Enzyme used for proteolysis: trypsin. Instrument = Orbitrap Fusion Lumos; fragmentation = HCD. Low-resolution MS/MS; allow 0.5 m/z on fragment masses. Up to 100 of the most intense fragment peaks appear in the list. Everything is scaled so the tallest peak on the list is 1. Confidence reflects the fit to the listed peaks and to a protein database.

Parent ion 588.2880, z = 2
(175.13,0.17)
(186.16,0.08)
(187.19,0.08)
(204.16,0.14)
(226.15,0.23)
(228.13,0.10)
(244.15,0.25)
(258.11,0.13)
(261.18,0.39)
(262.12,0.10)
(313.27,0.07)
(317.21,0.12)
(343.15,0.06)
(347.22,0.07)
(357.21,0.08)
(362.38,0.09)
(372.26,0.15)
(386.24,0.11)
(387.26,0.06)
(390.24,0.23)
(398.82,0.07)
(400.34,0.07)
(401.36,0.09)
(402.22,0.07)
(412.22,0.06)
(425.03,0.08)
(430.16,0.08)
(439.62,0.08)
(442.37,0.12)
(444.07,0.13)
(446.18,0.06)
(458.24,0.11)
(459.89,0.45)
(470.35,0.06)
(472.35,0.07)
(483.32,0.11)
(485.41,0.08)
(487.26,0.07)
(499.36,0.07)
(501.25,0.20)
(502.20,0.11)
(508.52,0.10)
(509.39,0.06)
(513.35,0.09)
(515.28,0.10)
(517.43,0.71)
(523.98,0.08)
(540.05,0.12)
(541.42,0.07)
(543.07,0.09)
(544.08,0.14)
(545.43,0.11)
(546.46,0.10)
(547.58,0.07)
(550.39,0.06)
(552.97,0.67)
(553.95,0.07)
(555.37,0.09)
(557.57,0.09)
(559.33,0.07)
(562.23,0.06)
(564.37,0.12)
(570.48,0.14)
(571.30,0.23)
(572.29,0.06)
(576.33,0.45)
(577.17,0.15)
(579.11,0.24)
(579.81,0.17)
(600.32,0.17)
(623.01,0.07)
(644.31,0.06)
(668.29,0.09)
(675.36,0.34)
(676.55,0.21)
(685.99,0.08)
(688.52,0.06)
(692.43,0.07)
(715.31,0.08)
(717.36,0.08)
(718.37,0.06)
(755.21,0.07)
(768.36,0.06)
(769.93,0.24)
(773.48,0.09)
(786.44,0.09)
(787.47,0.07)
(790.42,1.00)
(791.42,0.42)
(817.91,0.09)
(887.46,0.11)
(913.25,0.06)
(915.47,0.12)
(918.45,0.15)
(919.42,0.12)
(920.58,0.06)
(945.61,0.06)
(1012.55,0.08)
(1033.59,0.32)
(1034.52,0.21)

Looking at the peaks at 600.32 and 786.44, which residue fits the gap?
For a gap of 186.12, the match is tryptophan (W), with residue mass 186.08.

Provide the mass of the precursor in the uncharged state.
Neutral mass = 2 × (m/z − 1.00728) = 1174.561 Da.

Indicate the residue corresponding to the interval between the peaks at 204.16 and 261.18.
That is a gap of 57.02, so it matches glycine (G) (residue mass 57.02).

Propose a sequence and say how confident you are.
1. AEGKDVWEGGK, 0.95

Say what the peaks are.
| m/z | ion |
|---|---|
| 186.16 | y2-H2O |
| 204.16 | y2 |
| 244.15 | y3-NH3 |
| 258.11 | b3 |
| 261.18 | y3 |
| 386.24 | b4 |
| 390.24 | y4 |
| 459.89 | y8²⁺ |
| 483.32 | b5-H2O |
| 501.25 | b5 |
| 552.97 | y10²⁺ |
| 559.33 | y5-NH3 |
| 576.33 | y5 |
| 577.17 | y5+i |
| 600.32 | b6 |
| 675.36 | y6 |
| 768.36 | b7-H2O |
| 786.44 | b7 |
| 790.42 | y7 |
| 791.42 | y7+i |
| 887.46 | a8 |
| 915.47 | b8 |
| 918.45 | y8 |
| 1012.55 | b10-NH3 |